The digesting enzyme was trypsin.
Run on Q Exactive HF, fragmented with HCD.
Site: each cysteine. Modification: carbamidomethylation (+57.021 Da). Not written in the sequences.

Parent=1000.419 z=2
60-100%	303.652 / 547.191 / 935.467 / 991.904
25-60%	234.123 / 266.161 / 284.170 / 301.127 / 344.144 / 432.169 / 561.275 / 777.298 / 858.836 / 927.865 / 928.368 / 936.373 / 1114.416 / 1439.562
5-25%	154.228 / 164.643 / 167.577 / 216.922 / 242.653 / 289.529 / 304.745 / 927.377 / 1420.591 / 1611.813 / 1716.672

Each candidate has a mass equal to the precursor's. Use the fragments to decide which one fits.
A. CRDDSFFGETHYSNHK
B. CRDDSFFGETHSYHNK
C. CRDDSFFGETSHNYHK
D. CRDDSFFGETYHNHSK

Candidate C, CRDDSFFGETSHNYHK. Matched b and y ions stand at 8 for A, 7 for B, 11 for C and 5 for D.

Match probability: 99%
Assigned peaks: 284.170 -> y2; 561.275 -> y4; 432.169 -> b3; 547.191 -> b4; 928.368 -> b7; 1114.416 -> b9; 1439.562 -> b12; 777.298 -> b13^2; 1716.672 -> b14; 858.836 -> b14^2; 927.377 -> b15^2; 266.161 -> y2-H2O; 991.904 -> p-NH3^2; 301.127 -> int. YH